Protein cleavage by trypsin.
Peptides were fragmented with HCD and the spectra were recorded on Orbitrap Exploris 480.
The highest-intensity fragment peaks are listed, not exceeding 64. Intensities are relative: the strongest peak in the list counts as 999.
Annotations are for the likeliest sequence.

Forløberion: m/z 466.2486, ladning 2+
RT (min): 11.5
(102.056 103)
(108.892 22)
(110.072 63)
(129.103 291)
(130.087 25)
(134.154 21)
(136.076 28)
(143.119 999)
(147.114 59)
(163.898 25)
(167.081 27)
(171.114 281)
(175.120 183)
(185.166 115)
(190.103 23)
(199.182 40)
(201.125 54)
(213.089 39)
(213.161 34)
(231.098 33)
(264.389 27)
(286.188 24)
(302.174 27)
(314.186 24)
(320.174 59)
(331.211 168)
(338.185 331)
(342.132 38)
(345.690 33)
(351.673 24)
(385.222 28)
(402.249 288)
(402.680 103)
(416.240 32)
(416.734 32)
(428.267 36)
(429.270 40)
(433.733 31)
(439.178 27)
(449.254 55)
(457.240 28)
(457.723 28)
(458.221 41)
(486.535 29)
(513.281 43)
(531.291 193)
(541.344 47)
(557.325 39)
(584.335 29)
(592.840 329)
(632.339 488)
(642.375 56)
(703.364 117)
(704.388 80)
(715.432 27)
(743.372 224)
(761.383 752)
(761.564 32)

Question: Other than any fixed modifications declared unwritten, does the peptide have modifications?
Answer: Negative.

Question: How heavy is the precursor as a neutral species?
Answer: It is 930.483 Da, since (m/z − 1.00728) × 2 gives that value.

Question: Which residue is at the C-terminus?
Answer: Arginine, R.

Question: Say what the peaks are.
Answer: 175.12 y1 +R; 331.21 y3 +GV; 402.25 y4 +A; 531.29 y5 +E; 632.34 y6 +T; 761.38 y7 +E; 171.11 b2 +GI; 314.19 y3-NH3; 385.22 y4-NH3; 513.28 y5-H2O; 743.37 y7-H2O; 143.12 a2; 457.24 precursor-H2O^2; 213.09 int ET-H2O; 231.10 int ET; 102.06 imm. E

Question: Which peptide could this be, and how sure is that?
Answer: GIETEAGVR [high, 99%]